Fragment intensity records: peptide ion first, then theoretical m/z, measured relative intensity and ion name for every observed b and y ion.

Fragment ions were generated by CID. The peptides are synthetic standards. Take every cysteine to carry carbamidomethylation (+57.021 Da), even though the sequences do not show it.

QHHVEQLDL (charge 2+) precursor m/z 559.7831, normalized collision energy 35
1) 247.129=27 <y2+>
2) 316.151=3 <b5++>
3) 360.213=8 <y3+>
4) 380.180=7 <b6++>
5) 403.184=2 <b3+>
6) 427.224=10 <y7++>
7) 436.722=37 <b7++>
8) 488.271=10 <y4+>
9) 494.236=100 <b8++>
10) 502.252=7 <b4+>
11) 617.314=7 <y5+>
12) 631.295=8 <b5+>
13) 716.383=3 <y6+>
14) 759.353=12 <b6+>
15) 853.441=5 <y7+>
16) 872.437=18 <b7+>
17) 987.464=2 <b8+>

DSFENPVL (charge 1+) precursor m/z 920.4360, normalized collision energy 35
1) 328.223=26 <y3+>
2) 350.135=5 <b3+>
3) 442.266=16 <y4+>
4) 479.177=6 <b4+>
5) 571.309=3 <y5+>
6) 593.220=70 <b5+>
7) 690.273=16 <b6+>
8) 718.377=6 <y6+>
9) 789.341=100 <b7+>

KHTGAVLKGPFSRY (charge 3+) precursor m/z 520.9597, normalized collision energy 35
1) 182.081=5 <y1+>
2) 266.161=1 <b2+>
3) 335.171=5 <y5++>
4) 354.214=1 <b7++>
5) 363.682=7 <y6++>
6) 367.209=1 <b3+>
7) 418.261=5 <b8++>
8) 424.230=4 <b4+>
9) 425.214=2 <y3+>
10) 427.730=5 <y7++>
11) 446.772=5 <b9++>
12) 484.272=1 <y8++>
13) 495.267=2 <b5+>
14) 569.324=1 <y10++>
15) 572.283=5 <y4+>
16) 594.336=4 <b6+>
17) 597.835=6 <y11++>
18) 648.359=36 <y12++>
19) 669.336=9 <y5+>
20) 690.399=16 <b13++>
21) 707.420=20 <b7+>
22) 716.888=100 <y13++>
23) 726.357=22 <y6+>
24) 835.515=4 <b8+>
25) 854.452=2 <y7+>

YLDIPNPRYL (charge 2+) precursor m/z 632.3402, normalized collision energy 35
1) 277.155=9 <b2+>
2) 380.211=2 <y6++>
3) 392.182=39 <b3+>
4) 436.753=1 <y7++>
5) 505.266=21 <b4+>
6) 548.319=8 <y4+>
7) 566.793=5 <b9++>
8) 602.318=1 <b5+>
9) 662.362=3 <y5+>
10) 716.361=4 <b6+>
11) 759.415=100 <y6+>
12) 872.499=5 <y7+>
13) 969.515=1 <b8+>
14) 987.526=17 <y8+>

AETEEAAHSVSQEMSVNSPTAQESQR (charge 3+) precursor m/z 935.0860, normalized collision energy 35
1) 303.178=2 <y2+>
2) 390.210=10 <y3+>
3) 458.728=11 <y8++>
4) 502.244=5 <y9++>
5) 519.252=15 <y4+>
6) 559.265=3 <y10++>
7) 608.799=4 <y11++>
8) 620.776=2 <b12++>
9) 631.257=1 <b6+>
10) 647.311=21 <y5+>
11) 652.315=7 <y12++>
12) 685.297=25 <b13++>
13) 702.294=2 <b7+>
14) 717.836=1 <y13++>
15) 718.348=16 <y6+>
16) 750.817=14 <b14++>
17) 782.357=4 <y14++>
18) 794.333=17 <b15++>
19) 819.396=7 <y7+>
20) 839.353=4 <b8+>
21) 843.867=14 <b16++>
22) 846.386=3 <y15++>
23) 889.902=6 <y16++>
24) 900.889=23 <b17++>
25) 916.448=100 <y8+>
26) 926.385=11 <b9+>
27) 944.405=6 <b18++>
28) 992.931=2 <b19++>
29) 1003.480=52 <y9+>
30) 1025.453=18 <b10+>
31) 1043.455=9 <b20++>
32) 1078.974=9 <b21++>
33) 1087.001=2 <y20++>
34) 1112.485=6 <b11+>
35) 1117.523=53 <y10+>
36) 1143.003=21 <b22++>
37) 1187.040=2 <y22++>
38) 1207.524=21 <b23++>
39) 1216.592=7 <y11+>
40) 1240.544=10 <b12+>
41) 1251.562=7 <y23++>
42) 1303.624=10 <y12+>
43) 1315.070=16 <b25++>
44) 1369.587=10 <b13+>
45) 1500.627=12 <b14+>
46) 1587.659=5 <b15+>
47) 1686.728=6 <b16+>
48) 1800.771=3 <b17+>
49) 1887.802=2 <b18+>

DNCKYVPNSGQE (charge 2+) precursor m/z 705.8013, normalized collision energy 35
1) 390.108=2 <b3+>
2) 420.173=1 <y4+>
3) 518.203=1 <b4+>
4) 591.266=1 <y10++>
5) 631.268=100 <y6+>
6) 632.275=26 <b11++>
7) 681.266=4 <b5+>
8) 730.337=5 <y7+>
9) 780.334=95 <b6+>
10) 877.387=1 <b7+>
11) 893.400=2 <y8+>
12) 991.430=2 <b8+>
13) 1078.462=2 <b9+>

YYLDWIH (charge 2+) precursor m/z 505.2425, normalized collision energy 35
1) 156.077=1 <y1+>
2) 269.161=2 <y2+>
3) 327.134=40 <b2+>
4) 423.711=1 <y6++>
5) 440.218=7 <b3+>
6) 455.240=6 <y3+>
7) 555.245=3 <b4+>
8) 570.267=22 <y4+>
9) 683.351=100 <y5+>
10) 741.324=1 <b5+>
11) 846.414=5 <y6+>
12) 854.408=1 <b6+>

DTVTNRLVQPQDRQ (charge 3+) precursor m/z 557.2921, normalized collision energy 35
1) 217.082=5 <b2+>
2) 303.178=2 <y2+>
3) 316.150=3 <b3+>
4) 322.162=37 <y5++>
5) 344.175=1 <b6++>
6) 386.191=16 <y6++>
7) 400.717=5 <b7++>
8) 417.198=4 <b4+>
9) 418.204=6 <y3+>
10) 450.251=27 <b8++>
11) 492.267=3 <y8++>
12) 514.280=62 <b9++>
13) 531.241=2 <b5+>
14) 546.263=5 <y4+>
15) 570.318=2 <y9++>
16) 626.836=2 <b11++>
17) 627.339=11 <y10++>
18) 643.316=100 <y5+>
19) 677.863=53 <y11++>
20) 684.349=1 <b12++>
21) 687.342=3 <b6+>
22) 727.397=66 <y12++>
23) 762.400=15 <b13++>
24) 771.374=31 <y6+>
25) 800.426=9 <b7+>
26) 870.443=4 <y7+>
27) 899.495=13 <b8+>
28) 1027.553=15 <b9+>